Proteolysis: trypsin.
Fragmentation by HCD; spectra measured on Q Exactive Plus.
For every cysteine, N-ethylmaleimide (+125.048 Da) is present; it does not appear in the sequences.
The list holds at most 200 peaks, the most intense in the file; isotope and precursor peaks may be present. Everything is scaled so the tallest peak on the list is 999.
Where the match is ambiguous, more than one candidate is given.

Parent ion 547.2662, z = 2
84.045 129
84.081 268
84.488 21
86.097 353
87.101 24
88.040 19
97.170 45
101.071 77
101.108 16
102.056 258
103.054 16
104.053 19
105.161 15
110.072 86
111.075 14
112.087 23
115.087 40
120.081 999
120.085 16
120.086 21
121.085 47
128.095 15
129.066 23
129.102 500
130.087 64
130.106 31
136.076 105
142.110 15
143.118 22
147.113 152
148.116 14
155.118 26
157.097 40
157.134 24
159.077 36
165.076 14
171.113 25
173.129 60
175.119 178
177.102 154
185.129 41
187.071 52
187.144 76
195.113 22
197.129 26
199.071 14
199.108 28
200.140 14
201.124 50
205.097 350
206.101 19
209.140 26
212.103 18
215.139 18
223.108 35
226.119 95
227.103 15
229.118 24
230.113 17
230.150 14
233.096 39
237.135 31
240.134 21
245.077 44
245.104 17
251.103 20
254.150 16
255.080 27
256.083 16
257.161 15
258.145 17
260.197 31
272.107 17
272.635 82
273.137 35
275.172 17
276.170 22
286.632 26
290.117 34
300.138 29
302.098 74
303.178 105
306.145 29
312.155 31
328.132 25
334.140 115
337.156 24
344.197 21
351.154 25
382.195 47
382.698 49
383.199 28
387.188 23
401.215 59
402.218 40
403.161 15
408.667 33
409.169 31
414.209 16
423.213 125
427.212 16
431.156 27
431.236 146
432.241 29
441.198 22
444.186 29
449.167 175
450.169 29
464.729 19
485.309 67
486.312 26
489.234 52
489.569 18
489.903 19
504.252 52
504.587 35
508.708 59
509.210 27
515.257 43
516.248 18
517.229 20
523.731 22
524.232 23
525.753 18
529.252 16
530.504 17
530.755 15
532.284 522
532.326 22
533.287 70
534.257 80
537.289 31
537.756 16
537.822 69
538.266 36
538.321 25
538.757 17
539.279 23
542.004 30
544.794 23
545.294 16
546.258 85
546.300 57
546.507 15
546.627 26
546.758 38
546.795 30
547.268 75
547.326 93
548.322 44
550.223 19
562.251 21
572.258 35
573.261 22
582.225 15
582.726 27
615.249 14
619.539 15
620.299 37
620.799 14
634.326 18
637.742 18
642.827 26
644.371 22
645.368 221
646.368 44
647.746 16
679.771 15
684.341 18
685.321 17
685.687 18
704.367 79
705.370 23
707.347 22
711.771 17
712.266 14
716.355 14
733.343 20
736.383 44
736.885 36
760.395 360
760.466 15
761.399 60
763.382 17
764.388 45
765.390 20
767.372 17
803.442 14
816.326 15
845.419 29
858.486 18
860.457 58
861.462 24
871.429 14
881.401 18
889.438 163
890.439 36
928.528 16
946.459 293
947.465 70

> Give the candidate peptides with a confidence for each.
FGEDITQQR
Confidence: near certain

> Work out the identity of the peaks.
  120.081 immonium F
  532.284 y4
  760.395 y6
  86.097 immonium L/I
  205.097 b2
  946.459 y8
  102.056 immonium E
  645.368 y5
  175.119 y1
  449.167 b4
  889.438 y7
  177.102 a2
  431.236 y3
  84.045 immonium E-H2O
  334.140 b3
  303.178 y2
  534.257 a5
  101.071 immonium Q
  187.144 internal IT-CO
  547.268 prec 2+
  302.098 internal GED
  947.465 y8 M+1
  533.287 y4 M+1
  761.399 y6 M+1
  187.071 internal GE
  201.124 internal DI-CO
  121.085 immonium F M+1
  646.368 y5 M+1
  245.077 internal ED
  515.257 y4-NH3
  159.077 internal GE-CO
  890.439 y7 M+1
  538.266 prec-H2O 2+
  450.169 b4 M+1
  432.241 y3 M+1
  306.145 a3
  431.156 b4-H2O
  197.129 internal IT-H2O
  229.118 internal DI
  87.101 immonium L/I M+1
  112.087 immonium R-NH3
  562.251 b5
  88.040 immonium D
  464.729 y8-H2O 2+
  206.101 b2 M+1
  215.139 internal IT
  212.103 internal TQ-H2O
  538.757 prec-NH3 2+
  230.113 internal TQ
  414.209 y3-NH3
  871.429 y7-H2O

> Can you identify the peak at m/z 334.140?
For m/z 334.140, the assignment is b3: the first 3 residues (FGE), charge 1+.

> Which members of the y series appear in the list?
y1, y2, y3, y4, y5, y6, y7 and y8.

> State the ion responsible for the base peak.
The peak at m/z 120.081 is the ion immonium F, which here means the immonium ion of phenylalanine.